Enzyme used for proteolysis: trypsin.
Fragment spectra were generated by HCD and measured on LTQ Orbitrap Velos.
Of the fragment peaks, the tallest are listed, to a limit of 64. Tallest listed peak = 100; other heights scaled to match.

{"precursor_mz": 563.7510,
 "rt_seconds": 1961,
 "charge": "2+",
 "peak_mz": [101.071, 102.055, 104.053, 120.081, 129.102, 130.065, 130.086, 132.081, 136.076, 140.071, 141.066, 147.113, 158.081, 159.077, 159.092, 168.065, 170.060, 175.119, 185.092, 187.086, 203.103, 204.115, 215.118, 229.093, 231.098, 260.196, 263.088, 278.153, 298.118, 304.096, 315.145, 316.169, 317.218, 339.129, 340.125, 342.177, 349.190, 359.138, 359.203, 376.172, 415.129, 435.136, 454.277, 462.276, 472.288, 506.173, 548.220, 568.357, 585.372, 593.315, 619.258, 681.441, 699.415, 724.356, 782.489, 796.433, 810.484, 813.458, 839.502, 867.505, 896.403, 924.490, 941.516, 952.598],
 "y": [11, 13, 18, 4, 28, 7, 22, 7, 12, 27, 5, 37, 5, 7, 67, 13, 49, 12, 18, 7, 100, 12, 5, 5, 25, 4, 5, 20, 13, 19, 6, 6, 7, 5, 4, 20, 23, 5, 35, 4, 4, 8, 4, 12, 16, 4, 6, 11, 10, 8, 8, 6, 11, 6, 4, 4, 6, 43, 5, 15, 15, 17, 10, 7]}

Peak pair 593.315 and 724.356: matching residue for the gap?
The gap amounts to 131.041; the matching residue is methionine (M) at residue mass 131.040.

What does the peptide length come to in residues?
It has 10 residues.

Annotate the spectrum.
102.06 [imm(E)], 104.05 [imm(M)], 129.10 [y1-H2O], 130.09 [y1-NH3], 147.11 [y1], 203.10 [a2], 231.10 [b2], 278.15 [y2], 304.10 [internal-GDM], 316.17 [internal-MLA], 349.19 [y3], 376.17 [internal-MML], 435.14 [internal-GDMM], 462.28 [y4], 593.32 [y5], 724.36 [y6], 896.40 [y8]

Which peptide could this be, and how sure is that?
TEGDMMLAMK - near certain
Likely also present: WQNNLLPSR (2+, m/z 564.30): 175.12 [y1], 315.15 [b2], 359.20 [y3], 472.29 [y4], 585.37 [y5], 699.42 [y6], 813.46 [y7], 941.52 [y8]